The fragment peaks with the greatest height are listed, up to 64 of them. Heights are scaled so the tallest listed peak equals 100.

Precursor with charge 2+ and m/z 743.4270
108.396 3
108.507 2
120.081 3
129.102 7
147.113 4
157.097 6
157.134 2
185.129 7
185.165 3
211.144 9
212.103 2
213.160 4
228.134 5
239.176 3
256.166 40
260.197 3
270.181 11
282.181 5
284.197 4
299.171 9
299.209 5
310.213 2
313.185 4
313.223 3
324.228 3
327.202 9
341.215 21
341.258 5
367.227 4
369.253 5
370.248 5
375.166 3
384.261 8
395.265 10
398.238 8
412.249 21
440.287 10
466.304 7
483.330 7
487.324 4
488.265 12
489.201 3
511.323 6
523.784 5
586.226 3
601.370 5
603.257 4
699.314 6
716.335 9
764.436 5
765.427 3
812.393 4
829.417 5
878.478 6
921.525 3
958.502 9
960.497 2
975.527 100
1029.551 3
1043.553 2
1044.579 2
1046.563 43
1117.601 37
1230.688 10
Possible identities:
  VGVLAAPNYNNLLK: almost certain, 99%
Modified residues: none
Molecular formula: C68H112N18O19
Calculated mass: 1484.8351 Da
Share of listed intensity explained: 68%
Bond coverage: 11 of 13
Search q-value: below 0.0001
Measured neutral mass: 1484.839 Da
Peaks accounted for: 129.102 = a2, 147.113 = y1, 157.097 = b2, 157.134 = int LA-CO, 185.129 = int LA, 185.165 = int VL-CO, 212.103 = int PN, 213.160 = int VL, 228.134 = int NL, 256.166 = b3, 260.197 = y2, 270.181 = int GVL, 284.197 = int VLA, 341.258 = a4, 369.253 = b4, 375.166 = int PNY, 440.287 = b5, 483.330 = a6, 487.324 = y4, 488.265 = y8²⁺, 511.323 = b6, 523.784 = y9²⁺, 601.370 = y5, 603.257 = int PNYNN, 716.335 = int PNYNNL, 764.436 = y6, 878.478 = y7, 958.502 = y8-NH3, 975.527 = y8, 1046.563 = y9, 1117.601 = y10, 1230.688 = y11

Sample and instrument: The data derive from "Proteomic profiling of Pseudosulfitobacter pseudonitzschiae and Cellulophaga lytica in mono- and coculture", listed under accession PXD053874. Organisms in this study: Cellulophaga lytica and Pseudosulfitobacter pseudonitzschiae. Sample conditions: material: cells from agar colonies; medium: RMAR agar (1.2% agar). Cleavage enzyme: trypsin. Recorded with HCD fragmentation (instrument: Orbitrap Exploris 480).